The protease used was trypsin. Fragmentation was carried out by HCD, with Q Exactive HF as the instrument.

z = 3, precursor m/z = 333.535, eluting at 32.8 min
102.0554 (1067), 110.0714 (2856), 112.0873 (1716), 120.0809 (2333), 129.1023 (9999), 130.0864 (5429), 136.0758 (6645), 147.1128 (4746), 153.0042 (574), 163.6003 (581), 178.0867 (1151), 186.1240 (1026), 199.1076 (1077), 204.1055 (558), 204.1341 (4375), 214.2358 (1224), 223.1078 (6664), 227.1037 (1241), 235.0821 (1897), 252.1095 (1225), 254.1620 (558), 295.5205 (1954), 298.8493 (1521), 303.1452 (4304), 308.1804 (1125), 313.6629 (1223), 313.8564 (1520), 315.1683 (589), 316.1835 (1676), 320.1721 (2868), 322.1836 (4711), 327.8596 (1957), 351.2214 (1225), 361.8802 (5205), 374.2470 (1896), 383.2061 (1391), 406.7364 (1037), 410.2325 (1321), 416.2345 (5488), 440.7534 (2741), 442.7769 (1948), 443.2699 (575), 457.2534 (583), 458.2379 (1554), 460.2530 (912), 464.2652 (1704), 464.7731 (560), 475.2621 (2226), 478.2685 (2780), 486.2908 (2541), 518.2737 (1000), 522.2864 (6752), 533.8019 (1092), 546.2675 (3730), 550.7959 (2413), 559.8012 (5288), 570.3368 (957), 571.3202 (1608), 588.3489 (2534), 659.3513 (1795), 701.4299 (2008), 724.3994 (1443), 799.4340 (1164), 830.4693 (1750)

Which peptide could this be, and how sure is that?
NHAFRLLK
Probability correct: 0.98
Competing matches: none

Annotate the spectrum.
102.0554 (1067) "?", 110.0714 (2856) "imm H", 112.0873 (1716) "imm R-NH3", 120.0809 (2333) "imm F", 129.1023 (9999) "y1-H2O", 130.0864 (5429) "y1-NH3", 136.0758 (6645) "?", 147.1128 (4746) "y1", 153.0042 (574) "?", 163.6003 (581) "?", 178.0867 (1151) "?", 186.1240 (1026) "?", 199.1076 (1077) "?", 204.1055 (558) "?", 204.1341 (4375) "?", 214.2358 (1224) "?", 223.1078 (6664) "?", 227.1037 (1241) "?", 235.0821 (1897) "b2-NH3", 252.1095 (1225) "b2", 254.1620 (558) "?", 295.5205 (1954) "y7 3+", 298.8493 (1521) "?", 303.1452 (4304) "?", 308.1804 (1125) "?", 313.6629 (1223) "b5 2+", 313.8564 (1520) "?", 315.1683 (589) "?", 316.1835 (1676) "?", 320.1721 (2868) "?", 322.1836 (4711) "?", 327.8596 (1957) "parent-NH3 3+", 351.2214 (1225) "?", 361.8802 (5205) "?", 374.2470 (1896) "y6 2+", 383.2061 (1391) "?", 406.7364 (1037) "?", 410.2325 (1321) "?", 416.2345 (5488) "?", 440.7534 (2741) "?", 442.7769 (1948) "y7 2+", 443.2699 (575) "?", 457.2534 (583) "?", 458.2379 (1554) "?", 460.2530 (912) "?", 464.2652 (1704) "?", 464.7731 (560) "?", 475.2621 (2226) "?", 478.2685 (2780) "?", 486.2908 (2541) "?", 518.2737 (1000) "?", 522.2864 (6752) "?", 533.8019 (1092) "?", 546.2675 (3730) "?", 550.7959 (2413) "?", 559.8012 (5288) "?", 570.3368 (957) "?", 571.3202 (1608) "?", 588.3489 (2534) "?", 659.3513 (1795) "?", 701.4299 (2008) "?", 724.3994 (1443) "?", 799.4340 (1164) "?", 830.4693 (1750) "?"
Looks chimeric with: SYRPELIRDGK (4+), giving 204.1341 (y2), 475.2621 (y4), 588.3489 (y5), 701.4299 (y6), 830.4693 (y7)